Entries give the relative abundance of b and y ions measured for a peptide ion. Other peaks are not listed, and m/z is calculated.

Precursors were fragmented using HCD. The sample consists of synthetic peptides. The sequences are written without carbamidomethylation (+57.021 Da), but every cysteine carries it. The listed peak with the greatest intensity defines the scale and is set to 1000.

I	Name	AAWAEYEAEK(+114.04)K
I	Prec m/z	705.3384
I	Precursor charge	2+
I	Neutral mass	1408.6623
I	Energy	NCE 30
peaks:
• 143.081 ... 90 "b2"
• 147.113 ... 70 "y1"
• 329.161 ... 600 "b3"
• 389.251 ... 380 "y2"
• 400.198 ... 270 "b4"
• 505.743 ... 10 "y7 2+"
• 518.293 ... 150 "y3"
• 529.241 ... 120 "b5"
• 541.262 ... 20 "y8 2+"
• 589.330 ... 420 "y4"
• 634.301 ... 210 "y9 2+"
• 669.820 ... 20 "y10 2+"
• 692.304 ... 50 "b6"
• 718.373 ... 390 "y5"
• 821.346 ... 30 "b7"
• 881.436 ... 880 "y6"
• 892.384 ... 20 "b8"
• 1010.479 ... 880 "y7"
• 1021.426 ... 10 "b9"
• 1081.516 ... 1000 "y8"
• 1263.564 ... 10 "b10"
• 1267.595 ... 110 "y9"

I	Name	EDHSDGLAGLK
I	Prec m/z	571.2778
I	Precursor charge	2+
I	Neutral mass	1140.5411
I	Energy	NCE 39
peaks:
• 147.113 ... 1000 "y1"
• 260.197 ... 300 "y2"
• 317.218 ... 490 "y3"
• 382.136 ... 350 "b3"
• 388.255 ... 350 "y4"
• 449.243 ... 410 "y9 2+"
• 469.168 ... 80 "b4"
• 501.340 ... 50 "y5"
• 506.757 ... 60 "y10 2+"
• 558.361 ... 340 "y6"
• 584.195 ... 70 "b5"
• 641.216 ... 250 "b6"
• 673.388 ... 260 "y7"
• 754.300 ... 250 "b7"
• 760.420 ... 770 "y8"
• 825.337 ... 100 "b8"
• 882.359 ... 240 "b9"
• 897.479 ... 80 "y9"

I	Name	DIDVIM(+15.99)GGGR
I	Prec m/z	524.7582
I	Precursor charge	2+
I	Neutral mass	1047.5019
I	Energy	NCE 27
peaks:
• 175.119 ... 20 "y1"
• 229.118 ... 530 "b2"
• 232.140 ... 20 "y2"
• 289.162 ... 30 "y3"
• 303.655 ... 160 "y6 2+"
• 344.145 ... 990 "b3"
• 346.183 ... 350 "y4"
• 353.189 ... 40 "y7 2+"
• 410.703 ... 90 "y8 2+"
• 443.214 ... 340 "b4"
• 467.245 ... 20 "y9 2+"
• 493.219 ... 600 "y5"
• 556.298 ... 50 "b5"
• 606.303 ... 960 "y6"
• 703.333 ... 20 "b6"
• 705.371 ... 280 "y7"
• 820.398 ... 1000 "y8"

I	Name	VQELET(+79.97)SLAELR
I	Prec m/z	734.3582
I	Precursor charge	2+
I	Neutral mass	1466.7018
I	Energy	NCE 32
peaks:
• 175.119 ... 360 "y1"
• 228.134 ... 1000 "b2"
• 288.203 ... 310 "y2"
• 357.177 ... 610 "b3"
• 417.246 ... 200 "y3"
• 488.283 ... 320 "y4"
• 601.367 ... 230 "y5"
• 688.399 ... 350 "y6"
• 869.413 ... 130 "y7"
• 998.455 ... 160 "y8"
• 1111.539 ... 340 "y9"
• 1240.582 ... 260 "y10"

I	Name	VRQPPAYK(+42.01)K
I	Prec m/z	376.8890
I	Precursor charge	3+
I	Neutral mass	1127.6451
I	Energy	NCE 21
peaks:
• 147.113 ... 70 "y1"
• 192.621 ... 50 "b3 2+"
• 240.644 ... 50 "y3 2+"
• 241.148 ... 210 "b4 2+"
• 256.177 ... 50 "b2"
• 289.674 ... 100 "b5 2+"
• 317.218 ... 130 "y2"
• 324.689 ... 70 "y5 2+"
• 325.193 ... 100 "b6 2+"
• 373.216 ... 280 "y6 2+"
• 384.235 ... 1000 "b3"
• 480.282 ... 440 "y3"
• 481.288 ... 120 "b4"
• 491.777 ... 20 "b8 2+"
• 515.296 ... 460 "y8 2+"
• 551.319 ... 500 "y4"
• 648.372 ... 480 "y5"
• 649.378 ... 180 "b6"

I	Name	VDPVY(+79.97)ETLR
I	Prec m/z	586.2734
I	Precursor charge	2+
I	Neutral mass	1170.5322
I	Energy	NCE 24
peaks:
• 215.103 ... 30 "b2"
• 479.226 ... 1000 "y7 2+"
• 536.739 ... 60 "y8 2+"
• 761.323 ... 30 "y5"
• 860.391 ... 10 "y6"
• 957.444 ... 70 "y7"